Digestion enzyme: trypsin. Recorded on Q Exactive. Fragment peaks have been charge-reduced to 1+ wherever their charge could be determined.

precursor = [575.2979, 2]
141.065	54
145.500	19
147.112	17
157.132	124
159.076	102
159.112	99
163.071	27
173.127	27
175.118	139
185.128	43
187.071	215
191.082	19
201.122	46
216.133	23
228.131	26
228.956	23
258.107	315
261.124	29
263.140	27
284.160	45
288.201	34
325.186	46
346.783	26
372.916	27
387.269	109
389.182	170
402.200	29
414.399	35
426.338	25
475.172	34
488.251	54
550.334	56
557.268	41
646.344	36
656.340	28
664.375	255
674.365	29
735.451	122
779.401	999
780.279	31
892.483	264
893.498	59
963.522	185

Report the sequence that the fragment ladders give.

Precursor record: m/z 575.2979 | charge 2+ | neutral mass 1148.581 Da.

y ladder as read from the C-terminus, with water plus a proton (19.018) as the base:
y1 175.118: +156.100 = R
y2 288.201: +113.083 = L/I
y3 387.269: +99.068 = V
y4 550.334: +163.065 = Y
y5 664.375: +114.041 = N
y6 779.401: +115.026 = D
y7 892.483: +113.082 = L/I
y8 963.522: +71.039 = A
Last y -> MH+ (whole peptide): 186.07 = a gap (could be W, or A + D, or E + G, in either order)

b-ion series, N-terminus onward, starting at 1.007 (a proton):
b? 187.071: +186.064 = a gap (could be W, or A + D, or E + G, in either order)
b? 258.107: +71.036 = A

These singly charged ions give only part of the sequence: <186.064>ALDNYVLR. L stands for leucine or isoleucine, which have the same mass.

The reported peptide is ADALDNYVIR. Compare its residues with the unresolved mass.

186.064 Da is AD, whose residues add up to 186.064.
Whole peptide: calculated 1148.583 Da, measured 1148.581.

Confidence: firm, 99%
Annotated peaks:
157.132: int. AL-CO
159.076: a(2)
175.118: y(1)
185.128: int. AL
187.071: b(2)
258.107: b(3)
263.140: int. YV
288.201: y(2)
387.269: y(3)
550.334: y(4)
664.375: y(5)
779.401: y(6)
892.483: y(7)
963.522: y(8)